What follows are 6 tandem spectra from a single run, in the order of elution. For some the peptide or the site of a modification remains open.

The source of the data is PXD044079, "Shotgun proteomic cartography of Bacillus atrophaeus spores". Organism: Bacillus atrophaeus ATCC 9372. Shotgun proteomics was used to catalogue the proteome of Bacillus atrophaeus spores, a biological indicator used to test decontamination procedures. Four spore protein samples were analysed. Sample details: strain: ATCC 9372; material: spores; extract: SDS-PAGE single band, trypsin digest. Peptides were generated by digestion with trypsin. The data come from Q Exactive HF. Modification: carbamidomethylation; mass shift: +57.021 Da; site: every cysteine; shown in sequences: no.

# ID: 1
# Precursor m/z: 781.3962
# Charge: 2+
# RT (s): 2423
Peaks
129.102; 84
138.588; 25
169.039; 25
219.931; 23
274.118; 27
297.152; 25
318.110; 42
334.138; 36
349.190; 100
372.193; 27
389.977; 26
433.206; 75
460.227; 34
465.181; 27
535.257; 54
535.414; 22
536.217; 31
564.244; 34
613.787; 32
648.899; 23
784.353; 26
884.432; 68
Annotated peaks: no assignments
First choice: none found

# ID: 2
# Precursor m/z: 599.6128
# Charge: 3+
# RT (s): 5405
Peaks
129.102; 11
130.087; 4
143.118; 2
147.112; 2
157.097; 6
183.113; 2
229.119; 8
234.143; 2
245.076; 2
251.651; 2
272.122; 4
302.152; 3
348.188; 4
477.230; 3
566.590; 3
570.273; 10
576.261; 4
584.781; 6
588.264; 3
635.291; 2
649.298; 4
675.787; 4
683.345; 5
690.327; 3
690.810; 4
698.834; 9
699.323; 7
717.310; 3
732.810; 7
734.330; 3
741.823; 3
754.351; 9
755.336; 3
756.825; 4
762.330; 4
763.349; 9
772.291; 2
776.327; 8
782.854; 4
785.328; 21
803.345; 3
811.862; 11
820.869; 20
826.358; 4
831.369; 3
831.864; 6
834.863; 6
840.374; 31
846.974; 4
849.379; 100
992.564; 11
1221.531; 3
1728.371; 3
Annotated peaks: no assignments
First choice: none found

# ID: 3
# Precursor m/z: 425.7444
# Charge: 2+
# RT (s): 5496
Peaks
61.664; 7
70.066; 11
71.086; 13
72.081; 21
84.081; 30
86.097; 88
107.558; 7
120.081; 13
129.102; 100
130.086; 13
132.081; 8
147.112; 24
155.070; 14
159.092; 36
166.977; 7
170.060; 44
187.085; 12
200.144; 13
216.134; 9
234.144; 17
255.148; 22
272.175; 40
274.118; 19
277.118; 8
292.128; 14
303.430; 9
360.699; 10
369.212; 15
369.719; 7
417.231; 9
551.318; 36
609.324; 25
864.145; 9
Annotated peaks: no assignments
First choice: unassigned

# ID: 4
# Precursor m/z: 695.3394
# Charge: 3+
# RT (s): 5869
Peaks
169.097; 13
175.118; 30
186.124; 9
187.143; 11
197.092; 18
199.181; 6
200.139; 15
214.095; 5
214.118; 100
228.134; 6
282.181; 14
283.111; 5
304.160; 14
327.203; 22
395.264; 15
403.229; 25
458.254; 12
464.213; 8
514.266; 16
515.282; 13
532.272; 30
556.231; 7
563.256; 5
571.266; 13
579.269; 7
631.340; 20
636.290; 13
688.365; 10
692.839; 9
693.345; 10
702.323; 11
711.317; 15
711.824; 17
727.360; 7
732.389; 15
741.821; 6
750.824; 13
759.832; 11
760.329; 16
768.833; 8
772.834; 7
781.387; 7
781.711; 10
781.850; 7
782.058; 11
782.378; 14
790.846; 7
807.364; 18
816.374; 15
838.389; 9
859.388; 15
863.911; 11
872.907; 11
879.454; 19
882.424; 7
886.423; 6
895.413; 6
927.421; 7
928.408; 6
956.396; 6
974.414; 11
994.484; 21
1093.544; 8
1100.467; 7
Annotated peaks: no assignments
First choice: no peptide assigned

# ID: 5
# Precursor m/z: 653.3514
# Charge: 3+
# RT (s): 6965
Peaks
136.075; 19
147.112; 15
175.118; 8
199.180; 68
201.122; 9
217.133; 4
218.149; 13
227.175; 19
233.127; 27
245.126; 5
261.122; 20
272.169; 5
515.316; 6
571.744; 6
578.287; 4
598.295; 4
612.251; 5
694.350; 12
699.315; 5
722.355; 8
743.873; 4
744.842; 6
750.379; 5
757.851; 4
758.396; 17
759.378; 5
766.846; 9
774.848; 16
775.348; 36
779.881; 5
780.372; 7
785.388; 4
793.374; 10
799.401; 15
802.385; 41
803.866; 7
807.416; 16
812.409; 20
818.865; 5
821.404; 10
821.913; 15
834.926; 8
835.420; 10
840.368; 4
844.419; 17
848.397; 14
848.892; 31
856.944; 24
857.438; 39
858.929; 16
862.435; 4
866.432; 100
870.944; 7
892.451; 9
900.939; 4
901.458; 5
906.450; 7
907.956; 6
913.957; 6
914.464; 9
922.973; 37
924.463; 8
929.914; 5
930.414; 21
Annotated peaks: no assignments
First choice: unidentified

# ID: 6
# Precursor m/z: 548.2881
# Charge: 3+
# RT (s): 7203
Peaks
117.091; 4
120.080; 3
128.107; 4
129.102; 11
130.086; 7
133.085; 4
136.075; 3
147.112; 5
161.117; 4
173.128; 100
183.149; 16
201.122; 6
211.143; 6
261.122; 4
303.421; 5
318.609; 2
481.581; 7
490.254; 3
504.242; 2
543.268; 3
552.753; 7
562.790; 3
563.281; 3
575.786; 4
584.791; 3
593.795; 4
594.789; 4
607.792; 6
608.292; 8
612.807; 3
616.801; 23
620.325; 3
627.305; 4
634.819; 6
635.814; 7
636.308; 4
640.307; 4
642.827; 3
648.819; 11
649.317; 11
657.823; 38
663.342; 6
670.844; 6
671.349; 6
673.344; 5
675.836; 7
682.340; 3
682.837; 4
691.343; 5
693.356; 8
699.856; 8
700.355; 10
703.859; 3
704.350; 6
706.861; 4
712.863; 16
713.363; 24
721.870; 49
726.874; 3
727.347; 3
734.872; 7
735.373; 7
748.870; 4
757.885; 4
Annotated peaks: no assignments
First choice: no reliable match